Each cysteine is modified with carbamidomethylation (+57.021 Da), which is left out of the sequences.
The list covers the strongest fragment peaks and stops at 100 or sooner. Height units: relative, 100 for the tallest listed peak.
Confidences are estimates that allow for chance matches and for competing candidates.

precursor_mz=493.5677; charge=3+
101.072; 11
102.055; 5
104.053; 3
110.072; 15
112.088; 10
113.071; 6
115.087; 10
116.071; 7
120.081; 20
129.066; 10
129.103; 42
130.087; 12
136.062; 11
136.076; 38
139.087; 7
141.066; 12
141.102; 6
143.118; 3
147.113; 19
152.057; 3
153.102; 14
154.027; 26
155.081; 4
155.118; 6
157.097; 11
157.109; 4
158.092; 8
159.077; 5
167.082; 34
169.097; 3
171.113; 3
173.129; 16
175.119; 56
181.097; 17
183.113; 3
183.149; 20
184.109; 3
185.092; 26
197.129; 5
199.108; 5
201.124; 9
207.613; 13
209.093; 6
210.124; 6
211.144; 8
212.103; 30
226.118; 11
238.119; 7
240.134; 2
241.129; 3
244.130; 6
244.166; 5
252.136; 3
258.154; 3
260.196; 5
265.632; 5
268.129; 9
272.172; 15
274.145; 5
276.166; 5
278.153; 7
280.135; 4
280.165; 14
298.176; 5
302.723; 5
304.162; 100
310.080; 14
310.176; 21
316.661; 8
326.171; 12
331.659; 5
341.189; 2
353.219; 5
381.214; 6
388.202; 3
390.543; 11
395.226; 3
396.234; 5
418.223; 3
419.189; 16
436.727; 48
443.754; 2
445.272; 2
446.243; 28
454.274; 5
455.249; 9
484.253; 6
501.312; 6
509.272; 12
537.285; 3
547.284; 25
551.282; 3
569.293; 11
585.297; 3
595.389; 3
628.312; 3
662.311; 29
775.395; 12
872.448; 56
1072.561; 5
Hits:
1. AGT(ph)PSLPLDKDER	99%
Modifications: phosphorylation on T3
Elemental formula: C59H100N17O25P
Calculated mass: 1477.6814 Da
Precursor mass error: -0.1 ppm
Bonds covered: 10 of 12
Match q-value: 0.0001
Source protein: Kinesin heavy chain (kin, P48467)
Residues whose order the peaks leave open: A1-G2, S5-L6
Peak labels: 101.072 -> a2; 102.055 -> immonium E; 112.088 -> immonium R-NH3; 129.066 -> b2; 157.109 -> y1-H2O; 158.092 -> y1-NH3; 175.119 -> y1; 212.103 -> b3-H3PO4; 265.632 -> y4-NH3^2; 274.145 -> y4^2; 280.165 -> int(PSL-H2O); 298.176 -> int(PSL); 304.162 -> y2; 310.080 -> b3; 326.171 -> int(PLD); 331.659 -> y5^2; 388.202 -> y6^2; 390.543 -> y10^3; 395.226 -> int(PSLP); 419.189 -> y3; 436.727 -> y7^2; 509.272 -> b6-H3PO4; 547.284 -> y4; 569.293 -> int(PLDKD); 662.311 -> y5; 775.395 -> y6; 872.448 -> y7; 1072.561 -> y9

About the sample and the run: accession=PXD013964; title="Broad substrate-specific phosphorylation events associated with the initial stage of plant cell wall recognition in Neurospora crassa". The sample is from Neurospora crassa. Conditions of this sample: strain: FGSC 2489; genotype: wild type; medium: Vogel's salts, pre-grown on 2% sucrose; treatment: glucomannodextrins; dose: 2 mM; time: 2 minute; extract: IMAC phosphopeptide enrichment. Protease: trypsin. The instrument was Q Exactive.